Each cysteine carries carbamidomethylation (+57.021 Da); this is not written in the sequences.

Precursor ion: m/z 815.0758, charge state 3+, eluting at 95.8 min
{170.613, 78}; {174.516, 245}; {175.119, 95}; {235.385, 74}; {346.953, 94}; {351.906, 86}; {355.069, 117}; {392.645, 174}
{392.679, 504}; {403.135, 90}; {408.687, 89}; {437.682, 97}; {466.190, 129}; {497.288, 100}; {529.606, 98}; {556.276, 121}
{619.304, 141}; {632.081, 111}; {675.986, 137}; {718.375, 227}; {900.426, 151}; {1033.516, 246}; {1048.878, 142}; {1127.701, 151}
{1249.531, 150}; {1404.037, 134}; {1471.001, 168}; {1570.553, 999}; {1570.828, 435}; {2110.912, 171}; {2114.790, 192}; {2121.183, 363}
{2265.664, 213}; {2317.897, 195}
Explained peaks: 175.119 (y1), 556.276 (b5), 619.304 (y5), 718.375 (y6), 1033.516 (y9)
Call: VPDMIIQEAADNISEVVSELDR - low

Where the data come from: Sample from Schistosoma mansoni. Experimental condition: material: esophageal fragment; time: adult, 45 days after mouse infection. The peptides come from proteins digested with trypsin.